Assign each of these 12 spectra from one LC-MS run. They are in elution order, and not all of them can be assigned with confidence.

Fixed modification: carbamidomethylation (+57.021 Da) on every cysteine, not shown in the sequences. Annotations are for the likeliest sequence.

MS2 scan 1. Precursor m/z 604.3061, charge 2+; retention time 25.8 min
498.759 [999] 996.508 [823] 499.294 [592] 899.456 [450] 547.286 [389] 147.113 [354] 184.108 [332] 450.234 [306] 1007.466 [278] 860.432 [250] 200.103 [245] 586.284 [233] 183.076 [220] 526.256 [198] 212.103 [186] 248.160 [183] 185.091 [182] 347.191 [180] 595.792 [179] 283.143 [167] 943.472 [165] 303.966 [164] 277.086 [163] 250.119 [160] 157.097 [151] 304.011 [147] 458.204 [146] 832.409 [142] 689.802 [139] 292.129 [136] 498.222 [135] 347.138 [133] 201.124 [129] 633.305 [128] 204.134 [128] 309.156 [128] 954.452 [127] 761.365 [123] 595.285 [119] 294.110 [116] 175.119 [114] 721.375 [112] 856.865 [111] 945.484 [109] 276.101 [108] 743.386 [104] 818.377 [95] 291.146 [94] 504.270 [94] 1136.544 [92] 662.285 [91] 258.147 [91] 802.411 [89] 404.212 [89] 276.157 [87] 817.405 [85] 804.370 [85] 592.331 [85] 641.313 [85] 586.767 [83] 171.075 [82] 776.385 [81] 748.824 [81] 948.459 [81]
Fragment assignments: int(PS-CO) = 157.097; y1 = 175.119; a2 = 184.108; int(PS) = 185.091; b2 = 212.103; b3-H2O = 291.146; b3-NH3 = 292.129; b3 = 309.156; y8++ = 450.234; int(PPSTD) = 498.222; y9++ = 498.759; y4 = 499.294; y10++ = 547.286; prec-NH3++ = 595.792; y7 = 802.411; y8 = 899.456; y9 = 996.508
What it could be:
1. NPPPSTDPNLR: fairly high
PTMs: none | Chemical formula: C51H82N16O18 | Calculated monoisotopic mass: 1206.5993 Da | Precursor error: -1.4 ppm | Bond coverage: 6 of 10 | Source protein: FUBP3 protein (FUBP3, A6QP83) | Location: 393-403 | Species: Bos taurus | Order not shown by the fragments: S5-D7, P8-L10
Likely co-fragmented peptide: AQM(ox)VQEDLEK (2+, m/z 603.79): y1 = 147.113; b2 = 200.103; y2 = 276.157; b3 = 347.138; y5 = 633.305; y6 = 761.365; y7 = 860.432; y8 = 1007.466

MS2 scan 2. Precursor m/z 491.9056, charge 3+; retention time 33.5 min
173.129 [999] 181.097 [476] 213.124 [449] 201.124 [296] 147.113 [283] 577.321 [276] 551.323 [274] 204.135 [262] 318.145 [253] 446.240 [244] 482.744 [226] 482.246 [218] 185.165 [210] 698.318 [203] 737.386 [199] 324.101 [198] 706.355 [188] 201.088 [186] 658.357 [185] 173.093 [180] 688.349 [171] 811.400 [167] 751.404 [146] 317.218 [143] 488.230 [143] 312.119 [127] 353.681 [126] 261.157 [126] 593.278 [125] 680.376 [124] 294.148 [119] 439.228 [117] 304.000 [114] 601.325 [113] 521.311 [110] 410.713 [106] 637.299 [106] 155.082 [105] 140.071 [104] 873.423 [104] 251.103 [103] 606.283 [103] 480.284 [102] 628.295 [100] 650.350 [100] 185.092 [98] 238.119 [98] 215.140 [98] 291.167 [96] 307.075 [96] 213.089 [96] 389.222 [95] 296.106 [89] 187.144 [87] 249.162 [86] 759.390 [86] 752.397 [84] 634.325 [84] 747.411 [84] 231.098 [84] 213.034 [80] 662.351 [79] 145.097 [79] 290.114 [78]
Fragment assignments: y1 = 147.113; a2 = 173.129; b2 = 201.124; y2 = 294.148; y4 = 488.230; y12-H2O++ = 628.295; y12++ = 637.299; y6 = 688.349; y7 = 759.390; y8 = 873.423
What it could be:
1. SLEEAANASLGHM(ox)K: high
PTMs: oxidation on M13 | Chemical formula: C60H100N18O23S | Calculated monoisotopic mass: 1472.6929 Da | Precursor error: +1.4 ppm | Bond coverage: 7 of 13 | Source protein: Isoaspartyl peptidase/L-asparaginase (ASRGL1, Q32LE5) | Location: 243-256 | Species: Bos taurus | Order not shown by the fragments: S1-L2, E3-A6, S9-L10, G11-H12

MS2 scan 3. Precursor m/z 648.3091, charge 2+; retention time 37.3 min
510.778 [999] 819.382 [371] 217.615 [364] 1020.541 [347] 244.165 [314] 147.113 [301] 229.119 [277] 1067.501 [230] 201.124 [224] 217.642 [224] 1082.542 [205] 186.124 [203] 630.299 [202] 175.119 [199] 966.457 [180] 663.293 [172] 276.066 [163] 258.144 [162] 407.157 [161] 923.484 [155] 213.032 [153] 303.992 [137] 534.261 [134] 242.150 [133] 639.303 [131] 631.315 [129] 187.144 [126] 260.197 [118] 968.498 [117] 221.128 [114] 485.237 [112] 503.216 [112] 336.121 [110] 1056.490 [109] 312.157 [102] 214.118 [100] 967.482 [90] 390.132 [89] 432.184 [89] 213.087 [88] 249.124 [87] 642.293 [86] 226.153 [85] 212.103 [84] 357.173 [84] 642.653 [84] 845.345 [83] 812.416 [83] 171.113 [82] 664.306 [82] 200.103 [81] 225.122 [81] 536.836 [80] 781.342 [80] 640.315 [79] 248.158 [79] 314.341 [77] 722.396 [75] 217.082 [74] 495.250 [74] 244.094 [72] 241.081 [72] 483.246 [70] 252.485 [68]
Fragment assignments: no ion series assigned
What it could be: unidentified

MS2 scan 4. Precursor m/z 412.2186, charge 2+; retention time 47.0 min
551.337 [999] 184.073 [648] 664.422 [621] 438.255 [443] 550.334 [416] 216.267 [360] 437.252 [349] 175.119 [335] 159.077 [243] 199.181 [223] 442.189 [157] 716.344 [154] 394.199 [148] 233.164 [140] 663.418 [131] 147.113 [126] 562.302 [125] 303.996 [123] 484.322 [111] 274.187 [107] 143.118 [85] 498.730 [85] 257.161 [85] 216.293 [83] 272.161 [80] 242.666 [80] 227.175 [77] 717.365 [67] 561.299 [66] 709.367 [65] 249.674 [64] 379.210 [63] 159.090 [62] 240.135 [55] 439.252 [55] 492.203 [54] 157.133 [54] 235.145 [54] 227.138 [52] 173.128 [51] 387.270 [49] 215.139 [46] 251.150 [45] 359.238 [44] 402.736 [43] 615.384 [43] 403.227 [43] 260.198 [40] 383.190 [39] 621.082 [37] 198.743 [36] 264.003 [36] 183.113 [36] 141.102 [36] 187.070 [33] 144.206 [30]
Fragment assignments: a2 = 159.077; y1 = 175.119; b2 = 187.070; y2-NH3 = 257.161; y2 = 274.187; y3 = 387.270; y4 = 550.334
What it could be:
1. EGSYLVR: medium

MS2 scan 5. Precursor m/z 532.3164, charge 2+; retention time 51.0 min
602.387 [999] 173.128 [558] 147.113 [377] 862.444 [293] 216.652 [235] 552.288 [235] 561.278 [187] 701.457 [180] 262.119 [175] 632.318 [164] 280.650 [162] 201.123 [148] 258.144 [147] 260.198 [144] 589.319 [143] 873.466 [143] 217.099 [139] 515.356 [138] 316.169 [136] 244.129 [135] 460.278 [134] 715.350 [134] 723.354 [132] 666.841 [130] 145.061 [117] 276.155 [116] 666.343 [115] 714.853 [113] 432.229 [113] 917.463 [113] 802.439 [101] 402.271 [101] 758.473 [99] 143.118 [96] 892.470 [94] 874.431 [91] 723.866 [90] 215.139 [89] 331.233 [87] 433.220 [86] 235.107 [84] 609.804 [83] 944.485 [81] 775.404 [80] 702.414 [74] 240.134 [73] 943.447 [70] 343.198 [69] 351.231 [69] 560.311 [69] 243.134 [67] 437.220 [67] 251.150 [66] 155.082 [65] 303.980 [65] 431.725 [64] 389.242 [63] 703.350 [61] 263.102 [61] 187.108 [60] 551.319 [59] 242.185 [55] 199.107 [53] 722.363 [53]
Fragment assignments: no ion series assigned
What it could be: none found

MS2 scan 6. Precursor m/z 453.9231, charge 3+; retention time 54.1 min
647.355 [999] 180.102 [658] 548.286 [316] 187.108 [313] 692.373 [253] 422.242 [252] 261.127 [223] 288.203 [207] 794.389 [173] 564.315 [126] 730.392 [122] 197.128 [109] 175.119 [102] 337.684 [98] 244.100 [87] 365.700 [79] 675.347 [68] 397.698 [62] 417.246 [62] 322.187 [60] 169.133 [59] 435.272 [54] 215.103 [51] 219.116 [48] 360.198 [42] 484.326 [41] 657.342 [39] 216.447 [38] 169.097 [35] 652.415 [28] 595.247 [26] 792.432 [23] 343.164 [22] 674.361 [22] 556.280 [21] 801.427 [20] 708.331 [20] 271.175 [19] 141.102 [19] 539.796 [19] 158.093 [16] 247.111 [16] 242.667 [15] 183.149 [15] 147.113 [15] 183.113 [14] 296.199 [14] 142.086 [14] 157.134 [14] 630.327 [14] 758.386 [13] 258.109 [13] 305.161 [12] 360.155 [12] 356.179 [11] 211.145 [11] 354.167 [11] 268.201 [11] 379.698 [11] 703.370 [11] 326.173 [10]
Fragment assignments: no ion series assigned
What it could be: none found
Some peaks fit a peptide that may have been co-isolated: LM(ox)VMEIR (2+, m/z 454.24): y1 = 175.119; b2 = 261.127; y2 = 288.203; b3 = 360.198; y3 = 417.246; y4 = 548.286; y5 = 647.355; y6 = 794.389

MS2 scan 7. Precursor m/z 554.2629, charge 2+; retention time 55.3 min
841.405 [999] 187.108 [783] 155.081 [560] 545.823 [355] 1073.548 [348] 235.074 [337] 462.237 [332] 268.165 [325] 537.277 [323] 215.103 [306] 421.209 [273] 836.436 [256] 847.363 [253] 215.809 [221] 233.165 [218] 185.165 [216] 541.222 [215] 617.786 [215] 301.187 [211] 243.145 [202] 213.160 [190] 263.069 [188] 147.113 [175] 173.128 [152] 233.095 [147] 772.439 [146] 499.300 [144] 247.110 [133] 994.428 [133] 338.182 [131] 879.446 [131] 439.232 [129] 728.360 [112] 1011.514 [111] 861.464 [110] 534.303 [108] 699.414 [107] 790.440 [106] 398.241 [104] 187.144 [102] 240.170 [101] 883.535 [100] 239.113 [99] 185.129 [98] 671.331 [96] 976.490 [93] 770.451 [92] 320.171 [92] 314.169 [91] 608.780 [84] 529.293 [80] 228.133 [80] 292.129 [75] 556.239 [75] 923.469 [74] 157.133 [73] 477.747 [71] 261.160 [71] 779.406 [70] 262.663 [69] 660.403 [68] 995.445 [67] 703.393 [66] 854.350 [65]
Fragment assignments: y1 = 147.113; a2 = 233.165; b2-H2O = 243.145; b2 = 261.160; y4 = 556.239; y6 = 847.363; y7 = 994.428
What it could be:
1. IFYQMYDK: fairly high
PTMs: none | Chemical formula: C53H74N10O14S | Calculated monoisotopic mass: 1106.5107 Da | Precursor error: +0.5 ppm | Bond coverage: 4 of 7 | Source protein: Isoleucine--tRNA ligase, mitochondrial (IARS2, G3MWG4) | Location: 226-233 | Species: Bos taurus | Order not shown by the fragments: Y3-Q4, M5-D7
Likely co-fragmented peptide: QPIASLPGVAR (2+, m/z 554.83): y5 = 499.300; y7 = 699.414; y8 = 770.451; y9 = 883.535

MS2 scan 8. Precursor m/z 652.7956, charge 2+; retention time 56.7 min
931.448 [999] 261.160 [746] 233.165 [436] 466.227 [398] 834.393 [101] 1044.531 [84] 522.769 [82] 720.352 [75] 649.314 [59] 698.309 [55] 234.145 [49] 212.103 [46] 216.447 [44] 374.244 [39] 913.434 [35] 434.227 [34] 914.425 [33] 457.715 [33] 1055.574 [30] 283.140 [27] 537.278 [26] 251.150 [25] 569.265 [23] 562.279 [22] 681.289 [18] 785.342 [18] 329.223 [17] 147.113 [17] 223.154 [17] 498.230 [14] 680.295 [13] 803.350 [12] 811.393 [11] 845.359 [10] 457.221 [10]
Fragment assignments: no ion series assigned
What it could be: none found
Some peaks fit a peptide that may have been co-isolated: FLIPNASQAESK (2+, m/z 652.85): y1 = 147.113; y2 = 234.145; b2 = 261.160; b3 = 374.244; y4 = 434.227; y6 = 649.314; y7 = 720.352; y8 = 834.393; y9 = 931.448; y10 = 1044.531

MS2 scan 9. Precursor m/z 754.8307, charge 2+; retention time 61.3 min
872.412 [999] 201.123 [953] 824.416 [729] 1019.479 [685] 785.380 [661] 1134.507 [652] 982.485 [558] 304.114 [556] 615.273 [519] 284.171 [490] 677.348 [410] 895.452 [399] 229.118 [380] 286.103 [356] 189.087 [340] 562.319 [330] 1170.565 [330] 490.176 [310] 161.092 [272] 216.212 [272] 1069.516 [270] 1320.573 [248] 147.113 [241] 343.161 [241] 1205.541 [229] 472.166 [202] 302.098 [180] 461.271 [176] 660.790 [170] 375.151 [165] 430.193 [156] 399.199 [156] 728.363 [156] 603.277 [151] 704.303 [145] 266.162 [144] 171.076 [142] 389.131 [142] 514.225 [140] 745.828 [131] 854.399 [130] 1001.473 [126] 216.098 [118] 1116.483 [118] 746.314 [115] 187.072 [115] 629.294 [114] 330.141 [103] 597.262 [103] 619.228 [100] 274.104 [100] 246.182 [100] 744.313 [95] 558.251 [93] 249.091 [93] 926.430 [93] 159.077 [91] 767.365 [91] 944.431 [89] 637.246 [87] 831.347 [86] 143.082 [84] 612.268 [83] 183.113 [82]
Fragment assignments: no ion series assigned
What it could be: none found
Some peaks fit a peptide that may have been co-isolated: DLNSQADSLM(ox)TSSAFDTSQVK (3+, m/z 754.35): y1 = 147.113; b2 = 229.118; y2 = 246.182; b3 = 343.161; b4 = 430.193; y4 = 461.271; b5 = 558.251; y5 = 562.319; y6 = 677.348; b7 = 744.313; y7 = 824.416; b8 = 831.347; y8 = 895.452; b9 = 944.431; y9 = 982.485; y10 = 1069.516; y11 = 1170.565

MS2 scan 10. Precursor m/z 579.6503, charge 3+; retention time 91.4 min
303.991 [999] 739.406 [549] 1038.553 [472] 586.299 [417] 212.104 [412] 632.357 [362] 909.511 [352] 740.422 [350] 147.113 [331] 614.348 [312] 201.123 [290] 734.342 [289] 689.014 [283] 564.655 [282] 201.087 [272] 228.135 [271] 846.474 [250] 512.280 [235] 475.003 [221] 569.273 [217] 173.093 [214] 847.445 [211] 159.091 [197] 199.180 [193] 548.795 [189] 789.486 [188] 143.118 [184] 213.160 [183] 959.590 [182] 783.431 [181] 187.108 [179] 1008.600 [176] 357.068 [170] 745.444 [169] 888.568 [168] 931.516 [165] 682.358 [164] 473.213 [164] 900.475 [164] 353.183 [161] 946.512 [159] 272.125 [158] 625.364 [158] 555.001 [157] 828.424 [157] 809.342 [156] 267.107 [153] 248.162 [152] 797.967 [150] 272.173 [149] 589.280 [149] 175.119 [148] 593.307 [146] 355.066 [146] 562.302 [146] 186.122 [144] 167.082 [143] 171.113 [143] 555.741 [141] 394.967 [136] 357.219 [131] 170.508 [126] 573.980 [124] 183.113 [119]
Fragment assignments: no ion series assigned
What it could be: unassigned

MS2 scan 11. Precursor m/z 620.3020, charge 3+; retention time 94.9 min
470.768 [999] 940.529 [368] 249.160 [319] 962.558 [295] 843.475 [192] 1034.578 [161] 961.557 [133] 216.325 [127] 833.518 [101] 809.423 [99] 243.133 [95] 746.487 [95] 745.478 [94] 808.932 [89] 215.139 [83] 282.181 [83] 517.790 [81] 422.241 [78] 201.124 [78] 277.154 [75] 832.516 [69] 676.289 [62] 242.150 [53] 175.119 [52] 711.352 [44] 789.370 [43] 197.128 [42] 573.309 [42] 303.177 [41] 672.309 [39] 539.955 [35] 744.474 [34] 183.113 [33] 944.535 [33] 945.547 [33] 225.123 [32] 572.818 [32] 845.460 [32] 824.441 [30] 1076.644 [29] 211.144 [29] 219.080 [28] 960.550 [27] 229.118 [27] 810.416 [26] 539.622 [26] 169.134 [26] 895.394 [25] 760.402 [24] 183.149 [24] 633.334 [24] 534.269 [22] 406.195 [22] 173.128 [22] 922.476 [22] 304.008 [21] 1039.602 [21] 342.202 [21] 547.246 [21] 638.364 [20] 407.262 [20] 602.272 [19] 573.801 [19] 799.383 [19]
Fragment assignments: y1 = 175.119; y2 = 303.177; y4 = 547.246; b6 = 672.309; y5 = 676.289; y6 = 789.370
What it could be:
1. GCQLNVVADLIEEDQR: fairly high
PTMs: only the fixed ones | Chemical formula: C76H127N23O29S | Calculated monoisotopic mass: 1857.8891 Da | Precursor error: -2.6 ppm | Bond coverage: 6 of 15 | Source protein: FAS-associated death domain protein (FADD, Q645M6) | Location: 167-182 | Species: Bos taurus | Order not shown by the fragments: G1-V6, V7-L10, E13-D14
Likely co-fragmented peptide: LSVPPLVEVMR (2+, m/z 620.36): b2 = 201.124; y4 = 534.269; y5 = 633.334; y7 = 843.475; y8 = 940.529

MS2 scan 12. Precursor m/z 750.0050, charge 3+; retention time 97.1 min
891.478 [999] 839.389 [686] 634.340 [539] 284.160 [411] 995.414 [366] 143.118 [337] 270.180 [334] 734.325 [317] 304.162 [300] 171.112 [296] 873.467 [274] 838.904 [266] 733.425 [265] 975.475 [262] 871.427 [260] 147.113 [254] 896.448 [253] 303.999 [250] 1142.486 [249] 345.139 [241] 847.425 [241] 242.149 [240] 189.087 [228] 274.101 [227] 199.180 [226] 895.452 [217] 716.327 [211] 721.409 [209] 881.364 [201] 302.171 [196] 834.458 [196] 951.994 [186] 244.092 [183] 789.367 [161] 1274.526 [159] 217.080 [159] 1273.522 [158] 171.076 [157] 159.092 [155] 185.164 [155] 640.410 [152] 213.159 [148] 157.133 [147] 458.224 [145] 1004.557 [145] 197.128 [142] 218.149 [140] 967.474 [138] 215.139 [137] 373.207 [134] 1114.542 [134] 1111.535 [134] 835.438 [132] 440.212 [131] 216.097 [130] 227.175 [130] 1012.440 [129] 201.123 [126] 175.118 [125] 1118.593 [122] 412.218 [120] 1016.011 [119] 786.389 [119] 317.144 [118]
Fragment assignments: y1 = 147.113; b5++ = 317.144; b6-H2O = 716.327; b6 = 734.325; b7 = 847.425; y7 = 881.364; b8 = 975.475; y8 = 995.414; y9 = 1142.486; y10 = 1273.522; y10 isotope = 1274.526
What it could be:
1. KM(ox)EDLTLQMFNMEDDMLK: fairly high
PTMs: oxidation on M2 | Chemical formula: C94H154N22O33S4 | Calculated monoisotopic mass: 2246.9931 Da | Precursor error: +0.0 ppm | Bond coverage: 8 of 17 | Source protein: IKBKB interacting protein (IKBIP, A0AAA9RXF3) | Location: 314-331 | Species: Bos taurus | Order not shown by the fragments: K1-L5, M12-L17
Likely co-fragmented peptide: TDGALLVNAMFFKPHWDER (3+, m/z 749.71): y1 = 175.118; b2 = 217.080; b3 = 274.101; y2 = 304.162; b4 = 345.139; b5 = 458.224; y7 = 967.474; y8 = 1114.542

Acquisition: Species: Bos taurus. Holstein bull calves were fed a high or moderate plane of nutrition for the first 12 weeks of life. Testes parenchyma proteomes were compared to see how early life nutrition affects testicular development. The proteins underwent trypsin digestion. Acquisition details: instrument Q Exactive, fragmentation HCD.